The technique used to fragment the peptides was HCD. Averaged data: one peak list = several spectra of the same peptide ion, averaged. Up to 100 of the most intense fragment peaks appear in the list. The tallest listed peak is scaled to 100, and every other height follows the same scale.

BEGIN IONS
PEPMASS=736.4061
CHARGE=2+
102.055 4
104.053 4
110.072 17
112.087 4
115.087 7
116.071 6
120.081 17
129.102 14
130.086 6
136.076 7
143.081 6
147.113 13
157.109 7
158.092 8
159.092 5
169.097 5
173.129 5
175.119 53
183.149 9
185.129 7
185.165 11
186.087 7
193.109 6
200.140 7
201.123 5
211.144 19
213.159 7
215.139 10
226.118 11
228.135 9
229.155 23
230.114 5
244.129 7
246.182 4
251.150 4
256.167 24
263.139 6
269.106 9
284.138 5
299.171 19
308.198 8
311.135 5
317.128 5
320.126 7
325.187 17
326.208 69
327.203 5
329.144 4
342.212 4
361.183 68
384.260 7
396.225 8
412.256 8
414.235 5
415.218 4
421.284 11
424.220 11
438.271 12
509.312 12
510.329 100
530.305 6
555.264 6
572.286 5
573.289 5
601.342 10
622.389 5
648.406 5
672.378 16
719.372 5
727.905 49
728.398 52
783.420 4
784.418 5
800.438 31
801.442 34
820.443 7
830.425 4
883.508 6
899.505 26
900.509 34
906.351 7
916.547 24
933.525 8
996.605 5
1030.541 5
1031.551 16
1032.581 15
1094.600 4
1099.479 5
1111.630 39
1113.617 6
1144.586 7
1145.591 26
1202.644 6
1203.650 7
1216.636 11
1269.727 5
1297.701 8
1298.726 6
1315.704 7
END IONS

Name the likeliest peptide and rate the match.
RLLQMLGALDGER
Reliability: confident
Competing matches: none found

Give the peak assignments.
361.183	y3
175.119	y1
728.398	parent-NH3²⁺ M+1
727.905	parent-NH3²⁺
1111.630	b10
1297.701	b12
158.092	y1-NH3
157.109	y1-H2O
1315.704	y12
883.508	b8
996.605	b9
112.087	imm(R-NH3)
1094.600	b10-NH3
830.425	y8
102.055	imm(E)
104.053	imm(M)